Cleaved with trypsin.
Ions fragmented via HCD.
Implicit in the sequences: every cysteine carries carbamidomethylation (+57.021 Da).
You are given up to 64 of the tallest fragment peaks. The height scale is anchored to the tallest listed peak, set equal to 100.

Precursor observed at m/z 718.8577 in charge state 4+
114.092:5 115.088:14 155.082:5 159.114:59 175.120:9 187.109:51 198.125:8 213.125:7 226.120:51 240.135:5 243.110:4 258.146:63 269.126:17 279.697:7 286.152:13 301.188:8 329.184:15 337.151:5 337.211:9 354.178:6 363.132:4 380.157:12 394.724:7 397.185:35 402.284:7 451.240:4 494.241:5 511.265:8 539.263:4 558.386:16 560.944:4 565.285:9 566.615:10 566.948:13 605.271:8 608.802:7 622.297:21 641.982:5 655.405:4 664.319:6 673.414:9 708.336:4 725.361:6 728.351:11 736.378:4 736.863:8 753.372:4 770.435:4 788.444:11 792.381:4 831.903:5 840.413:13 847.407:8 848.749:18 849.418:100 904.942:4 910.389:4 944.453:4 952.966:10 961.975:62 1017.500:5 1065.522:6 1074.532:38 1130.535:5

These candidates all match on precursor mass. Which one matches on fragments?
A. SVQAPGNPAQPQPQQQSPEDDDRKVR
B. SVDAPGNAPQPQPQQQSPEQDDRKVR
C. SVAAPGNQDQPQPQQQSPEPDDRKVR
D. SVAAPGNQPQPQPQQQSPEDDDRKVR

Choose D, SVAAPGNQPQPQPQQQSPEDDDRKVR. b and y ions with a match: 15 for A, 9 for B, 16 for C and 20 for D.

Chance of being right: 0.99
Explained peaks: 175.120 (y1) | 402.284 (y3) | 558.386 (y4) | 279.697 (y4^2) | 673.414 (y5) | 337.211 (y5^2) | 788.444 (y6) | 394.724 (y6^2) | 565.285 (y9^2) | 608.802 (y10^2) | 736.863 (y12^2) | 849.418 (y14^2) | 566.615 (y14^3) | 961.975 (y16^2) | 1074.532 (y18^2) | 848.749 (y22^3) | 187.109 (b2) | 258.146 (b3) | 329.184 (b4) | 725.361 (b8) | 655.405 (y5-H2O) | 770.435 (y6-H2O) | 664.319 (y11-NH3^2) | 728.351 (y12-NH3^2) | 792.381 (y13-NH3^2) | 840.413 (y14-H2O^2) | 904.942 (y15-NH3^2) | 952.966 (y16-H2O^2) | 1017.500 (y17-NH3^2) | 1065.522 (y18-H2O^2) | 240.135 (b3-H2O) | 708.336 (b8-NH3) | 159.114 (a2) | 301.188 (a4) | 155.082 (int(PG)) | 198.125 (int(QP-CO)) | 226.120 (int(QP)) | 243.110 (int(NQ)) | 269.126 (int(PGN)) | 354.178 (int(QPQ)) | 397.185 (int(PGNQ)) | 494.241 (int(PGNQP)) | 622.297 (int(PGNQPQ)) | 566.948 (y14^3+i)